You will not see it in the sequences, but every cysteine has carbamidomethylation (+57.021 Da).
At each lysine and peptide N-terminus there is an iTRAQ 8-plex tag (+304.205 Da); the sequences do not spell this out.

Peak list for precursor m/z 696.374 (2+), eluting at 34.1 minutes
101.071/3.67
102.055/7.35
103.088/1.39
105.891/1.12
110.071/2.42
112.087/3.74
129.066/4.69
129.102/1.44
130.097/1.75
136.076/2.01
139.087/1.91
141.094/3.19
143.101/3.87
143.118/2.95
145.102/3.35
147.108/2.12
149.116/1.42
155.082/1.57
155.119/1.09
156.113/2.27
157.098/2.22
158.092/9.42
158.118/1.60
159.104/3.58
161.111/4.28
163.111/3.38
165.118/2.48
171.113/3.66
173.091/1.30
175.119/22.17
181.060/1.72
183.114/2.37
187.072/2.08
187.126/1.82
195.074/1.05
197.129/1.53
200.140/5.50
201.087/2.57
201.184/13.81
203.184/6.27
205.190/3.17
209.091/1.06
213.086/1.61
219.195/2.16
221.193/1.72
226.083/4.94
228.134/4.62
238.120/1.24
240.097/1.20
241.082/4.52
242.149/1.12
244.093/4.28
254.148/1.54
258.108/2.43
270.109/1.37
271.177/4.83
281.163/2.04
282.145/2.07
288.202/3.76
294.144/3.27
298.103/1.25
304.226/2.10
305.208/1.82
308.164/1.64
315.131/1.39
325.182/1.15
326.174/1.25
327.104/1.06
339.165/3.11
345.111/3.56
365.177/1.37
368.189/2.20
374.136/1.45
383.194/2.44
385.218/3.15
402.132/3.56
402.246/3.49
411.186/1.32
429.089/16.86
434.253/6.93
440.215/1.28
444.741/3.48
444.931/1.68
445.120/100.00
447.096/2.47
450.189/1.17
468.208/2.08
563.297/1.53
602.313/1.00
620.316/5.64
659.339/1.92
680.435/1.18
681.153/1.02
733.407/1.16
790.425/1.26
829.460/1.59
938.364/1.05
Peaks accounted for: 175.119 -> y1; 288.202 -> y2; 402.246 -> y3; 602.313 -> y5; 659.339 -> y6; 829.460 -> y8; 434.253 -> b1; 563.297 -> b2; 620.316 -> b3; 733.407 -> b4; 790.425 -> b5; 158.092 -> y1-NH3; 271.177 -> y2-NH3; 385.218 -> y3-NH3; 102.055 -> E immonium; 112.087 -> R-NH3 immonium; 305.208 -> whole tag
Possible identities:
1. EEGLGAENLR: 0.99
Modified residues: only the fixed ones | Formula: C51[13C]7H98N17[15N]O21 | Calculated mass: 1390.7359 Da | Share of listed intensity explained: 21% | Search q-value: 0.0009 | Precursor neutral mass: 1390.733 Da | Order taken from the database: A6-E7

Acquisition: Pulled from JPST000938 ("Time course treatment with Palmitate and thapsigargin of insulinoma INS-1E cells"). The sample was obtained from Rattus rattus. The sample: material: INS-1E insulinoma cells; strain: INS-1E. Digestion enzyme: trypsin. Mass spectrometer: LTQ Orbitrap Velos. Fragmentation method: HCD.